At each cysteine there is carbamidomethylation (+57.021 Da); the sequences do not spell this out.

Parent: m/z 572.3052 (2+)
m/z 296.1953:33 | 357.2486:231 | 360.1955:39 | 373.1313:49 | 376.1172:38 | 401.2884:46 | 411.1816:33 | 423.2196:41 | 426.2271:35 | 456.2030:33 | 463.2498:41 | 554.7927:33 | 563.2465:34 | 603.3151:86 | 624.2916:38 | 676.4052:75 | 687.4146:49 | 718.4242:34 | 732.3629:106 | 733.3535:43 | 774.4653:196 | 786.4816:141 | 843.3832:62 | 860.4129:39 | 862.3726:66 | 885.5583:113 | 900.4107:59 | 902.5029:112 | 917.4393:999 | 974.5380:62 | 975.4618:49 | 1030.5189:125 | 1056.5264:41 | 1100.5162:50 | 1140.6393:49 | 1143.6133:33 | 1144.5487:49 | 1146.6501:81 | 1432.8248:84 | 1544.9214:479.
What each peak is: y3 at 357.25, int EMD at 376.12, y5 at 603.32, y6 at 732.36, y7-NH3 at 843.38, y7 at 860.41, y8-NH3 at 900.41, y8 at 917.44, y9 at 1030.52
Assignment: LLGQEMDPLK, probability 99%
Elemental formula: C50H86N12O16S; Calculated mass: 1142.6005 Da; Precursor mass error: -4.1 ppm; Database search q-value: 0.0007; Protein match: Kynurenine--oxoglutarate transaminase 1 (Kyat1, Q8BTY1); Position in protein: 83-92; Protein's organism: Mus musculus; Precursor neutral mass: 1142.596 Da; Residues the ladder does not order: M6-D7, P8-K10

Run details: Sampled organism(s): Mus musculus. Sample conditions: material: sperm from caudal epididymis; time: 8 weeks old; multiplexed genotypes: Tmem232 knockout and wild type. Protease used: trypsin. The experiment used timsTOF Pro as its mass spectrometer. The software merged each recognised isotope cluster into one peak at charge 1.